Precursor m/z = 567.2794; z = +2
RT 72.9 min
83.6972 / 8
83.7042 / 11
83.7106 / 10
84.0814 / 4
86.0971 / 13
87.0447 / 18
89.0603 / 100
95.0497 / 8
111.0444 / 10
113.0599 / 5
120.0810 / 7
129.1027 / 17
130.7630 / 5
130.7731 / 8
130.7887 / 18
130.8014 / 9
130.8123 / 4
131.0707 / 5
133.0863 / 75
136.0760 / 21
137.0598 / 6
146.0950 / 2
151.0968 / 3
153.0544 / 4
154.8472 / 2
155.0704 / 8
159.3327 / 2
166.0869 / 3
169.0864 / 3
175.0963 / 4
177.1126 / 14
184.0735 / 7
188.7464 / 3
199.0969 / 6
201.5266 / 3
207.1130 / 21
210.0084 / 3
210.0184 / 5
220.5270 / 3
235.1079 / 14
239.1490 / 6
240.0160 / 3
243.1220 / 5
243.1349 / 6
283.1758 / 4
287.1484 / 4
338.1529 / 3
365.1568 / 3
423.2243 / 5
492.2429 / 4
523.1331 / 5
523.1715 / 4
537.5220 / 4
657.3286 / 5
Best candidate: AYLEAYKEF 95%
PTMs: none | Calculated mass: 1132.5441 Da | Precursor mass error: +0.2 ppm | Share of listed intensity explained: 18% | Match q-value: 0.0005 | Source protein: Ethanolamine kinase 1 (ETNK1, Q9HBU6) | Protein positions: 372-380 | Precursor neutral mass: 1132.544 Da
Interpreted peaks:
* 166.0869 = y1+
* 423.2243 = y3+
* 657.3286 = y5+
* 235.1079 = b2+
* 207.1130 = a2+
* 84.0814 = K-NH3 immonium
* 86.0971 = L/I immonium
* 120.0810 = F immonium
* 136.0760 = Y immonium

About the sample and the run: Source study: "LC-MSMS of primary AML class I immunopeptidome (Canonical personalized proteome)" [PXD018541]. The sample under study is from Homo sapiens. The sample: material: leukemic blasts; clinical group: acute myeloid leukemia; extract: MHC class I peptides. Keep in mind that nobody digested this sample with a protease before measuring it. Which instrument? Q Exactive HF.